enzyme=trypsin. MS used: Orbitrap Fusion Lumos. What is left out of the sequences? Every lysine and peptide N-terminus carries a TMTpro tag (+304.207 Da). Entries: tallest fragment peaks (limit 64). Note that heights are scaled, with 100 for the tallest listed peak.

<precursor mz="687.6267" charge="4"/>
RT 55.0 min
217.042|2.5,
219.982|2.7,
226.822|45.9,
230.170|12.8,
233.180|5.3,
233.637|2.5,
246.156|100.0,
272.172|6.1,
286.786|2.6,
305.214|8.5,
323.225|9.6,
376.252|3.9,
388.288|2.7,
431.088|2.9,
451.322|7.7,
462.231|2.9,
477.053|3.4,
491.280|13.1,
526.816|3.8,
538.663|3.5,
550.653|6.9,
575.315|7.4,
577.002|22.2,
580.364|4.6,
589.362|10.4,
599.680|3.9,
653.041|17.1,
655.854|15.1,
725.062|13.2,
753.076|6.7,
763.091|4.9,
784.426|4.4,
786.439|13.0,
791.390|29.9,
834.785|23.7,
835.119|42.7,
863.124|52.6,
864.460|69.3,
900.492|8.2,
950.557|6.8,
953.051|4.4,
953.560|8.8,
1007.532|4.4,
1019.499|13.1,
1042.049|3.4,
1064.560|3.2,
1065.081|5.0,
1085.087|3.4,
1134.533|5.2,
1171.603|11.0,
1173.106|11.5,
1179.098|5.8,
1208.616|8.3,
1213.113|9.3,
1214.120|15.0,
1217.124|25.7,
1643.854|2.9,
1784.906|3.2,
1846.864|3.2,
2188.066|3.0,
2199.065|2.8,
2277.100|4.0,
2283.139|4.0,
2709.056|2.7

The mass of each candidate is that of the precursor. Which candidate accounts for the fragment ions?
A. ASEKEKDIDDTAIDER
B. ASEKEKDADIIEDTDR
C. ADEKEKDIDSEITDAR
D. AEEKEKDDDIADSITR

Answer: C
Ion types: b and y; matched: 1 for A, 2 for B, 15 for C and 1 for D.

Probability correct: 0.99
Fragment assignments: y2 at 246.156, y4 at 462.231, y5 at 575.315, y7 at 791.390, y9 at 1019.499, y10 at 1134.533, y14^3 at 753.076, b1 at 376.252, b2 at 491.280, b4^2 at 526.816, b6^3 at 538.663, b7^3 at 577.002, b9^3 at 653.041, b11^3 at 725.062, b14^3 at 834.785, tag ion at 305.214, b14^3 13C at 835.119